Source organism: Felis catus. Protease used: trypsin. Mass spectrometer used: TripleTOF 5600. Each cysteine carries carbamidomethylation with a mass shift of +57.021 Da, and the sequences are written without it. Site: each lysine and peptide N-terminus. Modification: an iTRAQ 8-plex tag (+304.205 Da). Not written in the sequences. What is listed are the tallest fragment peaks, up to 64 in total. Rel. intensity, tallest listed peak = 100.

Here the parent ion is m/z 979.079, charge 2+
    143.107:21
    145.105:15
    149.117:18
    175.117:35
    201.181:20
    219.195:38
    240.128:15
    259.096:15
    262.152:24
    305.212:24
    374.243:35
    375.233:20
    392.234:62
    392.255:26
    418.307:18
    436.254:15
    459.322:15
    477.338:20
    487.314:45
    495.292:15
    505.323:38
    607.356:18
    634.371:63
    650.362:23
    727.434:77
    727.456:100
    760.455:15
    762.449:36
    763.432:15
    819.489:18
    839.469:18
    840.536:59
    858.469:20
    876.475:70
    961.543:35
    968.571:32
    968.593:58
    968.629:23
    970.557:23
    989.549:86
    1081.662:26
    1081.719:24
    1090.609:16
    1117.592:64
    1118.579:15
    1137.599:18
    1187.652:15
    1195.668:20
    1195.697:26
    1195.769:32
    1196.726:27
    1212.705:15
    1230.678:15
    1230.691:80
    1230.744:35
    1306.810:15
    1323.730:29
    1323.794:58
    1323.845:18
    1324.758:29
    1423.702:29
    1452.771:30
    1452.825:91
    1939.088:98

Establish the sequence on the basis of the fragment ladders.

Neutral mass 1956.143 Da (precursor m/z 979.079, 2+).

y ions, from the C-terminus, starting at water plus a proton (19.018):
y1 175.117: +156.099 = R
y2 262.152: +87.035 = S
y3 375.233: +113.081 = L/I
y? 727.456: +352.223 = a gap (residues unknown)
y? 840.536: +113.080 = L/I
y? 968.593: +128.057 = Q
y? 1081.662: +113.069 = L/I
y? 1195.697: +114.035 = N
Subtract the last y ion from the whole peptide (MH+): 761.45 = a gap (residues unknown)

b series (read from the N-terminus; start 1.007, a proton):
b2 505.323: +504.316 = a gap that may be L/I + S, or T + V, after taking off the terminal +304.21 (this step gives no order)
b3 634.371: +129.048 = E
b5 876.475: +242.104 = a gap that may be N + Q (this step gives no order)
b6 989.549: +113.074 = L/I
b8 1230.691: +241.142 = a gap that may be L/I + Q (this step gives no order)

b 634.371 plus y 1195.697 differs from the neutral mass plus two protons by 128.09 = Q

What the steps support is <gap 504.316>EQNLQL<gap 352.223>LSR; they leave the rest open. Leu and Ile weigh the same, so both are written L.

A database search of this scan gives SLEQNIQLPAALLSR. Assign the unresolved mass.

504.316: (itraq8)-SL, 504.321 by calculation
352.223: PAAL, 352.211 by calculation
The peptide's calculated mass is 1956.131 Da.

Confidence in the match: 0.99
Fragment assignments:
175.117,y_1 +R
262.152,y_2 +S
375.233,y_3 +L
727.456,y_7
840.536,y_8 +L
968.593,y_9 +Q
1081.662,y_10 +I
1195.697,y_11 +N
1323.794,y_12 +Q
1452.825,y_13 +E
505.323,b_2 +SL
634.371,b_3 +E
876.475,b_5 +QN
989.549,b_6 +I
1230.691,b_8 +QL
487.314,b_2-H2O
858.469,b_5-H2O
1212.705,b_8-H2O
477.338,a_2
970.557,p-NH3^2+
305.212,intact tag